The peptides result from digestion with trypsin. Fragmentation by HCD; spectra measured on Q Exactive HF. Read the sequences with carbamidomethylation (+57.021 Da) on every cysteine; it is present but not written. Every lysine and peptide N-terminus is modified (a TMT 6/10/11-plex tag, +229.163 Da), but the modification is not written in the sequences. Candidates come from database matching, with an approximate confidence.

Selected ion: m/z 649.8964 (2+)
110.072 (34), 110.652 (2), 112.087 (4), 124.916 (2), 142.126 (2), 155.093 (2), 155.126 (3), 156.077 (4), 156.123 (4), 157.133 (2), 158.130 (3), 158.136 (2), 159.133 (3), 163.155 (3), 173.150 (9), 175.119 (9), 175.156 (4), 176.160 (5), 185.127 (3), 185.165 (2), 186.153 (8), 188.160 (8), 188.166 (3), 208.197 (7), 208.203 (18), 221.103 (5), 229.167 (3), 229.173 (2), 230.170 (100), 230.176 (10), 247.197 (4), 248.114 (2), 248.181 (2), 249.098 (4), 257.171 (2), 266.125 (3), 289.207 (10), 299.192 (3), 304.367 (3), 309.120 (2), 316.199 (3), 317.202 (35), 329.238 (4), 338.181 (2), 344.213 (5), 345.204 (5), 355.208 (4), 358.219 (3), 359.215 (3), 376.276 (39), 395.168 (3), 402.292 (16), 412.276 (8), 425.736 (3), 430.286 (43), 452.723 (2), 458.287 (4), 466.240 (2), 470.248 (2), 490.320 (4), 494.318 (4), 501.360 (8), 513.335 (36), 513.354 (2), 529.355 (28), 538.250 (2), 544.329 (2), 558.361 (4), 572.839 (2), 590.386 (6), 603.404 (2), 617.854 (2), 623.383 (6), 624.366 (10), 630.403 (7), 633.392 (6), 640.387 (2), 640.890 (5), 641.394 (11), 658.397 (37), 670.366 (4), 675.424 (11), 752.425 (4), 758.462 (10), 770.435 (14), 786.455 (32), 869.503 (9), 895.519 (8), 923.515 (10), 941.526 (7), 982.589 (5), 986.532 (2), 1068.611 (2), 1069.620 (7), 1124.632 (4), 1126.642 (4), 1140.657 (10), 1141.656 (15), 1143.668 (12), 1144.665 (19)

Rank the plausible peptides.
SLVEQHK
Assignment confidence: confident, 99%
Close rivals: n/a

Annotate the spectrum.
376.276 y1+, 513.335 y2+, 641.394 y3+, 770.435 y4+, 869.503 y5+, 982.589 y6+, 317.202 b1+, 430.286 b2+, 529.355 b3+, 658.397 b4+, 786.455 b5+, 923.515 b6+, 623.383 y3-H2O+, 624.366 y3-NH3+, 752.425 y4-H2O+, 412.276 b2-H2O+, 640.387 b4-H2O+, 289.207 a1+, 402.292 a2+, 501.360 a3+, 630.403 a4+, 758.462 a5+, 895.519 a6+, 640.890 p-H2O++, 266.125 internal QH, 395.168 internal EQH, 110.072 H immonium, 230.170 cleaved tag

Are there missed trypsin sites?
Missed cleavages: none.

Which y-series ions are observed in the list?
y1, y2, y3, y4, y5 and y6.